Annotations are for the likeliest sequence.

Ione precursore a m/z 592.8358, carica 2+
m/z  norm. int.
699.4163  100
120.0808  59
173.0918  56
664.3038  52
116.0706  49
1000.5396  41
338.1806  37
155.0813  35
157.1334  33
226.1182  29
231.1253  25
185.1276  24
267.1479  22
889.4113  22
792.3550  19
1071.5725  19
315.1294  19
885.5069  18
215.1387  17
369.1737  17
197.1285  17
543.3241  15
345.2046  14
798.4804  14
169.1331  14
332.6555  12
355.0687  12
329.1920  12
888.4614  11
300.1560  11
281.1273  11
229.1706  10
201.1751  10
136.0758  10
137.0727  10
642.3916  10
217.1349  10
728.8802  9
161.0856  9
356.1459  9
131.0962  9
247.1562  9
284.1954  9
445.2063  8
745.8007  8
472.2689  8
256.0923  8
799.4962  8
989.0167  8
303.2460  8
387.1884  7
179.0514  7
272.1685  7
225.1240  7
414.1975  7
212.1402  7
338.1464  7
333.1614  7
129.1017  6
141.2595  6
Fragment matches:
157.1334 → a2
185.1276 → b2
272.1685 → y2
300.1560 → b3
329.1920 → y3
369.1737 → b4-H2O
387.1884 → b4
543.3241 → y5
642.3916 → y6
699.4163 → y7
798.4804 → y8
885.5069 → y9
1000.5396 → y10
1071.5725 → y11
ID: LADSVGVTLGPR
Estimated probability: 99%
Molecular formula: C51H89N15O17 | Monoisotopic mass: 1183.6561 Da | Precursor error: +0.8 ppm | Matched intensity: 31% | Cleavages seen: 9 of 11 | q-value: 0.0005 | Species: Physcomitrium patens | Measured neutral mass: 1183.657 Da

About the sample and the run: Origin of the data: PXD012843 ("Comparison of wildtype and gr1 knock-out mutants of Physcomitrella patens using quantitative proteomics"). The sample comes from Physcomitrium patens. Recorded for this sample: material: protonema; treatment: low light; mixed genotypes: wild type background (plastid roGFP2 sensor line) and gr1 knockout. Digestion of the proteins employed trypsin. The measurements used Q Exactive as the mass spectrometer and HCD for fragmentation.